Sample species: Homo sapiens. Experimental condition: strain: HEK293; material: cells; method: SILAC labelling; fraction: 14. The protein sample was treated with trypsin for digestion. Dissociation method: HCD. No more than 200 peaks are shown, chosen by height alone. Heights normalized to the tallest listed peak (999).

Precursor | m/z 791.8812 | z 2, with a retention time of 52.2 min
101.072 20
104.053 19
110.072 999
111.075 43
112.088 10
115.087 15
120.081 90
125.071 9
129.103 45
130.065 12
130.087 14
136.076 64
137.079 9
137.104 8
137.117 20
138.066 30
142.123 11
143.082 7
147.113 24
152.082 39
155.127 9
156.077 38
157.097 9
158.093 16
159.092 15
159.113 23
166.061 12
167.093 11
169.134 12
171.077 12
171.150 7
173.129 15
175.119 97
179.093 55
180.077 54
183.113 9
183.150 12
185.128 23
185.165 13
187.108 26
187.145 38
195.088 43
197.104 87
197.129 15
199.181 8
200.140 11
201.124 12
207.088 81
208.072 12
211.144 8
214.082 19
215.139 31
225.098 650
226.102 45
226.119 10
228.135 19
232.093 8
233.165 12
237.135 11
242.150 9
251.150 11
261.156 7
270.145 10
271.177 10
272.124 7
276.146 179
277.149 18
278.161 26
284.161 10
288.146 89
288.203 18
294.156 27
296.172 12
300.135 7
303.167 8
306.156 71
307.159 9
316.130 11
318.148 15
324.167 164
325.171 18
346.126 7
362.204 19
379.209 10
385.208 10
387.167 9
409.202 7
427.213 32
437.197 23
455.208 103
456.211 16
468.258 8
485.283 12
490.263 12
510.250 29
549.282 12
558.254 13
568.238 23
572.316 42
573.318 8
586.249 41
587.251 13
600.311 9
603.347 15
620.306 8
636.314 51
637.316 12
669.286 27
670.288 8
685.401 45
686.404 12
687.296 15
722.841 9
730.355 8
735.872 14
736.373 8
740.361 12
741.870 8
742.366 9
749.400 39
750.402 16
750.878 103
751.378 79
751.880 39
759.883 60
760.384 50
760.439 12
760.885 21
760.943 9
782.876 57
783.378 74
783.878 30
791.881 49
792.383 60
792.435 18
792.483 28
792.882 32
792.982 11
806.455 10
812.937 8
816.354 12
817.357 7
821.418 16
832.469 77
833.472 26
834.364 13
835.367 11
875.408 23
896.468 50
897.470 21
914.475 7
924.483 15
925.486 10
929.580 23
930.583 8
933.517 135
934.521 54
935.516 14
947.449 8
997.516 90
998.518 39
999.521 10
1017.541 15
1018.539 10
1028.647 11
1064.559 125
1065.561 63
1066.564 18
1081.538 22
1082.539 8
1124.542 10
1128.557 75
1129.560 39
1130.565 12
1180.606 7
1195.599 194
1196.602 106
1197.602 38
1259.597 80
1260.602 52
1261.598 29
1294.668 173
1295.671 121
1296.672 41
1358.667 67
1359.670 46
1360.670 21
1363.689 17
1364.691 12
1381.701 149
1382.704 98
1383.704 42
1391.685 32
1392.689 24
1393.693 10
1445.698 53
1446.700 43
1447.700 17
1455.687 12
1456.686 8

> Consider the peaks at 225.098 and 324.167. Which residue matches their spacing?
Delta = 99.069; match: valine (V) (residue mass 99.068).

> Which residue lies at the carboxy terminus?
Arginine, R.

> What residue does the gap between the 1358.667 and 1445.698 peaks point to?
The spacing of 87.031 matches serine (S), whose residue mass is 87.032.

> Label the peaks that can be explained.
y1+ (175.119) | y2+ (288.203) | y4+ (549.282) | y5+ (636.314) | y6+ (749.400) | y7+ (896.468) | y8+ (997.516) | y9+ (1128.557) | y10+ (1259.597) | y11+ (1358.667) | y12+ (1445.698) | b2+ (225.098) | b3+ (324.167) | b4+ (455.208) | b5+ (586.249) | b6+ (687.296) | b7+ (834.364) | b8+ (947.449) | y1-NH3+ (158.093) | y2-NH3+ (271.177) | y4-CH4SO+ (485.283) | y5-CH4SO+ (572.316) | y6-CH4SO+ (685.401) | y7-CH4SO+ (832.469) | y8-CH4SO+ (933.517) | y9-CH4SO+ (1064.559) | y10-CH4SO+ (1195.599) | y11-CH4SO+ (1294.668) | y12-CH4SO+ (1381.701) | b2-H2O+ (207.088) | b3-H2O+ (306.156) | b4-H2O+ (437.197) | b5-H2O+ (568.238) | b6-H2O+ (669.286) | b7-H2O+ (816.354) | a2+ (197.104) | a3+ (296.172) | a4+ (427.213) | a5+ (558.254) | parent-CH4SO++ (759.883) | parent-H2O++ (782.876) | parent++ (791.881) | SV-CO internal (159.113) | LS-CO internal (173.129) | LS-H2O internal (183.113) | SV internal (187.108) | LS internal (201.124) | SVM internal (318.148) | imm M (104.053) | imm H (110.072) | imm R-NH3 (112.088) | imm F (120.081) | imm H 13C (111.075) | b2+ 13C (226.102) | b3-H2O+ 13C (307.159) | b3+ 13C (325.171) | b4+ 13C (456.211) | y5-CH4SO+ 13C (573.318) | b5+ 13C (587.251) | y5+ 13C (637.316) | b6-H2O+ 13C (670.288) | y6-CH4SO+ 13C (686.404) | y6+ 13C (750.402) | parent-CH4SO++ 13C (760.384) | parent-CH4SO++ 13C2 (760.885) | parent-H2O++ 13C (783.378) | parent-H2O++ 13C2 (783.878) | parent++ 13C (792.383) | parent++ 13C2 (792.882) | b7-H2O+ 13C (817.357) | y7-CH4SO+ 13C (833.472) | b7+ 13C (835.367) | y7+ 13C (897.470) | y8-CH4SO+ 13C (934.521) | y8+ 13C (998.518) | y8+ 13C2 (999.521) | y9-CH4SO+ 13C (1065.561) | y9-CH4SO+ 13C2 (1066.564) | y9+ 13C (1129.560) | y9+ 13C2 (1130.565) | y10-CH4SO+ 13C (1196.602) | y10-CH4SO+ 13C2 (1197.602) | y10+ 13C (1260.602) | y10+ 13C2 (1261.598) | y11-CH4SO+ 13C (1295.671) | y11-CH4SO+ 13C2 (1296.672) | y11+ 13C (1359.670) | y11+ 13C2 (1360.670) | y12-CH4SO+ 13C (1382.704) | y12-CH4SO+ 13C2 (1383.704) | y12+ 13C (1446.700) | y12+ 13C2 (1447.700)

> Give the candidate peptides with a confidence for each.
HSVMMTFLSNM(+15.99)LR
Posterior probability: 99%

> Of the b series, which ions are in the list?
b2, b3, b4, b5, b6, b7 and b8.

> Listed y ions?
y1, y2, y4, y5, y6, y7, y8, y9, y10, y11 and y12.

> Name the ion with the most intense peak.
m/z 110.072 is labelled imm H, which refers to the immonium ion of histidine.

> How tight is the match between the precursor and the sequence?
Expected m/z 791.8806; deviation +0.8 ppm.